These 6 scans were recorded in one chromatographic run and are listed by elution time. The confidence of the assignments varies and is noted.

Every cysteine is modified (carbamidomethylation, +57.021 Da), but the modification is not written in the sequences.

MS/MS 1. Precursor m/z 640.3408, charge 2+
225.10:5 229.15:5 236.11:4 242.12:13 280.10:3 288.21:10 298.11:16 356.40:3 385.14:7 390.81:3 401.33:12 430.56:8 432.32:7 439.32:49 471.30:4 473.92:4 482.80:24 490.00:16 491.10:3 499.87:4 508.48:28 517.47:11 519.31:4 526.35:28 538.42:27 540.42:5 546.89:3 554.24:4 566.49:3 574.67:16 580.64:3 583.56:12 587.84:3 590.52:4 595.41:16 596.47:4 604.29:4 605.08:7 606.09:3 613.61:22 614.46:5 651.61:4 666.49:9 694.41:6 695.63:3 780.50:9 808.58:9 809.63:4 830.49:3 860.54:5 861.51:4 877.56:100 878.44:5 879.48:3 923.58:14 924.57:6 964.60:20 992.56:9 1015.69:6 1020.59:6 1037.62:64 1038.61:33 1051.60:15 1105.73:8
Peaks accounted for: 229.15 -> b2; 288.21 -> y2 or a3; 298.11 -> b3-H2O; 385.14 -> b4-H2O; 390.81 -> y6^2+; 401.33 -> y3; 439.32 -> y7^2+; 482.80 -> y8^2+; 517.47 -> y9-H2O^2+; 526.35 -> y9^2+; 538.42 -> y4; 666.49 -> y5; 780.50 -> y6; 860.54 -> y7-NH3; 877.56 -> y7; 878.44 -> y7 isotope; 879.48 -> b8; 964.60 -> y8; 992.56 -> b9; 1051.60 -> y9; 1105.73 -> b10
Top candidate: [Formyl]-TVSSPNQHLLR
How sure: 0.80
Other possibilities: T[Formyl]VSSPNQHLLR (0.05)

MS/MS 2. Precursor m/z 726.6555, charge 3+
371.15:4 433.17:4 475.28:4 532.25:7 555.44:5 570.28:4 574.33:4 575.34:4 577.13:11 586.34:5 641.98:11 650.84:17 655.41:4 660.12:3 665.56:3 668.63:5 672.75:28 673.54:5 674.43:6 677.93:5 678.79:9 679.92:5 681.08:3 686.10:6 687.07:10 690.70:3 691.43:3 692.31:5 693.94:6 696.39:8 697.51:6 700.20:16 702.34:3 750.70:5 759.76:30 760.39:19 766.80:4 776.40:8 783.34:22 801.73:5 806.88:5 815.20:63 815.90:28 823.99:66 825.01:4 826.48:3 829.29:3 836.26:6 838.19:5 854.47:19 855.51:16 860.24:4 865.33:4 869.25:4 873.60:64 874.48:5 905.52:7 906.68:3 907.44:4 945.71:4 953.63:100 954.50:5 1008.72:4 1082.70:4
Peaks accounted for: 433.17 -> b4; 475.28 -> y4; 532.25 -> b5; 574.33 -> y5; 586.34 -> y10^2+; 641.98 -> y11-H2O^2+; 650.84 -> y11^2+; 678.79 -> y17^3+; 759.76 -> y13^2+; 776.40 -> y7; 823.99 -> y14^2+; 873.60 -> y15^2+; 905.52 -> y8; 906.68 -> y8 isotope; 953.63 -> y16^2+
Top candidate: SGQCVQAFET[Formyl]HESDVNSVR
How sure: 0.85
Mods: formylation on T10

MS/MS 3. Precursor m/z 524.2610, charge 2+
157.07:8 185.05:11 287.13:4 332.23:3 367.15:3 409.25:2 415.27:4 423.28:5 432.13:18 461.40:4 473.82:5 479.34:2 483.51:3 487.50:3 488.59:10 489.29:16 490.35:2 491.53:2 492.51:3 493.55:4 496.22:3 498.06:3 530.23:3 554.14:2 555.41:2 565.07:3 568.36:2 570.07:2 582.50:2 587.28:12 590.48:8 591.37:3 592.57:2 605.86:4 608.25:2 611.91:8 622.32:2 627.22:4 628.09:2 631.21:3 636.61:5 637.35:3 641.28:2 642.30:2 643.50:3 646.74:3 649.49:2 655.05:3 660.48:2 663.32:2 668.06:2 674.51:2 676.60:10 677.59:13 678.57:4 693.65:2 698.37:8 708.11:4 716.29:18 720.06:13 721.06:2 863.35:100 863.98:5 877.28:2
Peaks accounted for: 157.07 -> a2; 185.05 -> b2; 332.23 -> b3; 367.15 -> y3; 432.13 -> y7^2+; 488.59 -> y8^2+; 530.23 -> y4; 587.28 -> y5; 663.32 -> b6-H2O; 698.37 -> y6-H2O; 716.29 -> y6; 863.35 -> y7
Top candidate: AIFT[Formyl]GYYGK
How sure: 0.90
Mods: formylation on T4

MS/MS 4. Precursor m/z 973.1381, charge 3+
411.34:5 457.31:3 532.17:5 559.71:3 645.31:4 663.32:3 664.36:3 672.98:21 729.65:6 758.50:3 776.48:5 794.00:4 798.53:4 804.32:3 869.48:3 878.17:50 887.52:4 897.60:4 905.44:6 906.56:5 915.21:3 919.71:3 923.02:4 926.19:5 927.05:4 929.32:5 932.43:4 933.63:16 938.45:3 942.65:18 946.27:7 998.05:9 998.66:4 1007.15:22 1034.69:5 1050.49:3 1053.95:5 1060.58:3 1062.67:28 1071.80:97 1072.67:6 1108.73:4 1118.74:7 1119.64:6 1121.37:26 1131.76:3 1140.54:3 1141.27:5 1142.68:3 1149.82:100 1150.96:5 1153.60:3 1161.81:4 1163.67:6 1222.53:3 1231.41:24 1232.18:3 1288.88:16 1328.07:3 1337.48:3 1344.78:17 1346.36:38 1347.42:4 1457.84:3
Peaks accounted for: 457.31 -> b4; 672.98 -> y12^2+; 729.65 -> y13^2+; 758.50 -> b7-H2O; 776.48 -> b7; 794.00 -> y14^2+; 878.17 -> y16^2+; 887.52 -> b8-H2O; 905.44 -> b8; 906.56 -> b8 isotope; 933.63 -> y17-H2O^2+; 942.65 -> y17^2+; 998.05 -> y18-H2O^2+; 1007.15 -> y18^2+; 1034.69 -> b9; 1062.67 -> y19-H2O^2+; 1071.80 -> y19^2+; 1118.74 -> y10; 1119.64 -> y10 isotope; 1121.37 -> y20^2+; 1149.82 -> y21^2+; 1163.67 -> b10; 1231.41 -> y22^2+; 1288.88 -> y23^2+; 1344.78 -> y12; 1346.36 -> y24^2+; 1457.84 -> y13
Top candidate: LIDDYGVEEEPAELPEGT[Formyl]SLTVDNKR
How sure: 0.55
Other possibilities: LIDDYGVEEEPAELPEGTS[Formyl]LTVDNKR (0.20); LIDDYGVEEEPAELPEGTSLT[Formyl]VDNKR (0.10)

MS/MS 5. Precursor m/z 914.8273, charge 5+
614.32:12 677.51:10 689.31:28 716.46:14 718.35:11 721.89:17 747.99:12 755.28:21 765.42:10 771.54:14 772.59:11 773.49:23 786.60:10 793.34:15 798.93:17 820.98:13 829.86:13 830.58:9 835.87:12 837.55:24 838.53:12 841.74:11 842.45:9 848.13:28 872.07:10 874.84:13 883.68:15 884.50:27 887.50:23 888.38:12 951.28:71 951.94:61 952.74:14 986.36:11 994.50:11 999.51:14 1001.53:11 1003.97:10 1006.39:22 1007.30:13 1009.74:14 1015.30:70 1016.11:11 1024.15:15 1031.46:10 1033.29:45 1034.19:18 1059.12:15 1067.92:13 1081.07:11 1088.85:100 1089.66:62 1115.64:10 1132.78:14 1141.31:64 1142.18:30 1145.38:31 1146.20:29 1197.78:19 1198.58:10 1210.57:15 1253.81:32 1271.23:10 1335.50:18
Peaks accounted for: 614.32 -> b10^2+; 721.89 -> b12^2+; 765.42 -> b13^2+; 771.54 -> y6; 887.50 -> b15^2+; 951.28 -> b16^2+ or y16^2+; 999.51 -> y8; 1015.30 -> y17^2+; 1033.29 -> b17^2+; 1088.85 -> y18^2+; 1141.31 -> b19^2+; 1145.38 -> y19^2+; 1197.78 -> b20^2+; 1210.57 -> b10-NH3; 1271.23 -> b21^2+
Top candidate: KPQSYEDHIESQSEDQYSELFQVQEITTDDIDLEPEKR at M+1
How sure: 0.60
Other possibilities: KPQSYEDHIESQSEDQ[Deamidated]YSELFQVQEITTDDIDLEPEKR (0.20)

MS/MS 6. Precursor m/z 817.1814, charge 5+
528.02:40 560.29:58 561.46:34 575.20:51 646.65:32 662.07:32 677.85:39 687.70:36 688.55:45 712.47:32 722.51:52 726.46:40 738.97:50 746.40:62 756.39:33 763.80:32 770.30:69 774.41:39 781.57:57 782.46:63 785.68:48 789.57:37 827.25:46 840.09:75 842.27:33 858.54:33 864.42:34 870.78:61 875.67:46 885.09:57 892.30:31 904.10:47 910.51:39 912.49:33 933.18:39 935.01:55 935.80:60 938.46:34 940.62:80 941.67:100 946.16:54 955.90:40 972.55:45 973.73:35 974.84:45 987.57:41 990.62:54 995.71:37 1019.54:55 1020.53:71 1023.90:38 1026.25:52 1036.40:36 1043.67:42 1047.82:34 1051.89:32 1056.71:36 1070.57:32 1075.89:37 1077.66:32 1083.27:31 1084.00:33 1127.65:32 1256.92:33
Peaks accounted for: 560.29 -> y6; 726.46 -> b8; 746.40 -> y8; 990.62 -> y10; 1077.66 -> y20^2+
Top candidate: IGNEGLAADLTDDPDTEEALKEFDFLVTAEDGEGAGEAR at M+1
How sure: 0.80

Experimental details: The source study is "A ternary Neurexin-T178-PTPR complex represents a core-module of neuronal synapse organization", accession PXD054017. The study's record names Mus musculus and Rattus norvegicus. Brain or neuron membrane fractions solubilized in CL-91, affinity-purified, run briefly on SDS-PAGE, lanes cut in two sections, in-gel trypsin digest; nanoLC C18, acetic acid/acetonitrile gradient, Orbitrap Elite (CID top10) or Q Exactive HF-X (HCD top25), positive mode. Sample conditions: material: brain membrane fraction; treatment: affinity purification with anti-GBRG2; method: Orbitrap Elite, CID top10. The peptides result from digestion with trypsin. Fragments were measured at unit resolution, so match them within 0.5 m/z.